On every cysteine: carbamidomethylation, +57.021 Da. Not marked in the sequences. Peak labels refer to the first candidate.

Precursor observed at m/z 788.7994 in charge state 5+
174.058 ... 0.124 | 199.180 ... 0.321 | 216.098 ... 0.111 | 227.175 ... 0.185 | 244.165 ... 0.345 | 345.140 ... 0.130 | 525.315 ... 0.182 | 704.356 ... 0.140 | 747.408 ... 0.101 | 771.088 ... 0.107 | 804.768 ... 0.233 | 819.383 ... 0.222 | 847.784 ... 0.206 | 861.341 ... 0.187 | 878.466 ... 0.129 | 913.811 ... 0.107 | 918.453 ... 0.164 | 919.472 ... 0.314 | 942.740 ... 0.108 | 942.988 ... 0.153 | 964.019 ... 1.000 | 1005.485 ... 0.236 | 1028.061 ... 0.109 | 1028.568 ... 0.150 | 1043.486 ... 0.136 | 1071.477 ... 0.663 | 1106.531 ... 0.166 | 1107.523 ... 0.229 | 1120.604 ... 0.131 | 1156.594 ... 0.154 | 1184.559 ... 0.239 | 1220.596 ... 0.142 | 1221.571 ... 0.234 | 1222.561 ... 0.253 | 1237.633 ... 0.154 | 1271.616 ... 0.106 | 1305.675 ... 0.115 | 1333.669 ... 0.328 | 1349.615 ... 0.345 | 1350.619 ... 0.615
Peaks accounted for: 525.315 y5 | 1237.633 y12 | 964.019 y18^2 | 1028.061 y19^2 | 1120.604 y21^2 | 747.408 y21^3 | 771.088 y22^3 | 804.768 y23^3 | 847.784 y24^3 | 919.472 y26^3 | 174.058 b1 | 861.341 b7 | 1071.477 b9 | 1184.559 b10 | 1220.596 y12-NH3 | 1043.486 a9 | 216.098 int(SQ) | 345.140 int(SQE) | 1028.568 y19^2 13C
Candidates: {"[Acetyl]-MEEGERSPLLSQETAGQKPLSVHRPPTSGCLGPVPR": 0.90}
Mods: acetylation on the N-terminus
Chemical formula: C167H275N51O55S2
Mass error: -3.2 ppm
Intensity explained: 49%
Cleavages seen: 12 of 35
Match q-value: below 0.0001
Measured neutral mass: 3938.961 Da
Order taken from the database: E2-S7, P8-L9, S11-Q12, G16-Q17, P19-R24, P25-L31, G32-R36
Likely interfering peptide: ILGADTSVDLEETGR, 2+, precursor 788.39. Ions: 227.175 b2 | 704.356 y6 | 819.383 y7 | 918.453 y8 | 1005.485 y9 | 1106.531 y10 | 1349.615 y13

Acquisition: The sample was sourced from Homo sapiens. Sample conditions: material: retinal pigment epithelium, organelle-enriched fraction; clinical group: no AMD (Minnesota Grading System stage 1). Protease for the digest: trypsin. The peptides were measured on Orbitrap Fusion Lumos.